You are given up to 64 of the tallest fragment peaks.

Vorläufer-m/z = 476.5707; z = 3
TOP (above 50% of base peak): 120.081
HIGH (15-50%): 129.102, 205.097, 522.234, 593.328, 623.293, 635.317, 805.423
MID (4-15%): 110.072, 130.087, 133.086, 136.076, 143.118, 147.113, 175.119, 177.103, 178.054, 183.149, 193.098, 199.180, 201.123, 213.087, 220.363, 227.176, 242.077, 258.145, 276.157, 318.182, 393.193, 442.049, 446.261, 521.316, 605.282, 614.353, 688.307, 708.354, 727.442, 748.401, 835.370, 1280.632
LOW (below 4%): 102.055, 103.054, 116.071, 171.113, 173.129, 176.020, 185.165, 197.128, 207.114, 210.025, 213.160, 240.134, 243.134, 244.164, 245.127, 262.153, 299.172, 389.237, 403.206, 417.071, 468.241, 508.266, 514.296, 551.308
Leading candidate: FGRFDPDFGLEK
How sure: firm, 99%
Alternatives: none
PTMs: none
Mass error: +1.5 ppm
Backbone bonds with an ion: 10 of 11
Ions assigned: 102.055: imm(E) | 120.081: imm(F) | 129.102: y_1-H2O | 130.087: y_1-NH3 | 143.118: int(GL-CO) | 147.113: y_1 | 171.113: int(GL) | 177.103: a_2 | 205.097: b_2 | 213.087: int(DP) | 243.134: int(LE) | 258.145: y_2-H2O | 276.157: y_2 | 318.182: int(FGL) | 389.237: y_3 | 403.206: y_7 2+ | 446.261: y_4 | 508.266: b_4 | 593.328: y_5 | 605.282: b_5-H2O | 623.293: b_5 | 708.354: y_6 | 835.370: b_7 | 1280.632: y_11

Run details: Peptides were produced with trypsin as the protease. Charge deconvolution was applied to those fragments whose charge was readable.